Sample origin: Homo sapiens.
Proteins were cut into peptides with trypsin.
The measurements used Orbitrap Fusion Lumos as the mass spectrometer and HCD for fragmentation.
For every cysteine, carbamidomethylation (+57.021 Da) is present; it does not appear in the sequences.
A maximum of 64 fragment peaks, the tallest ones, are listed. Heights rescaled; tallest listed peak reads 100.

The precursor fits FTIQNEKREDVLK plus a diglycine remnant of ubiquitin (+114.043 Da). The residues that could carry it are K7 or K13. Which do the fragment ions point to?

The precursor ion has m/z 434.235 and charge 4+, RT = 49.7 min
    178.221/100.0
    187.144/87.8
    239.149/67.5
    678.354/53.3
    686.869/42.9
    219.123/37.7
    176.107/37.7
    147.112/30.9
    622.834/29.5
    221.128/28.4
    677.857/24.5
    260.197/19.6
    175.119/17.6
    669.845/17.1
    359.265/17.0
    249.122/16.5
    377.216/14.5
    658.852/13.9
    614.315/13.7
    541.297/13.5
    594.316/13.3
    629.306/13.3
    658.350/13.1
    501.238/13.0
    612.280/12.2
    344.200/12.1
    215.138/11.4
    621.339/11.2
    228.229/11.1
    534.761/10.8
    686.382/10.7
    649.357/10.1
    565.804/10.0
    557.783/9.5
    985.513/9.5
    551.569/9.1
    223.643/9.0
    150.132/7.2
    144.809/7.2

The site is K7, that is, FTIQNEK(+114.04)REDVLK. The site that agrees with y1 at 147.112, y2 at 260.197 and y3 at 359.265 is K7 and not K13.

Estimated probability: 99%
Identified fragments: 147.112 = y1, 221.128 = a2, 249.122 = b2, 260.197 = y2, 344.200 = b3-H2O, 359.265 = y3, 557.783 = b8-NH3++, 565.804 = y8++, 614.315 = y9-NH3++, 622.834 = y9++, 677.857 = y10-H2O++, 678.354 = y10-NH3++, 686.869 = y10++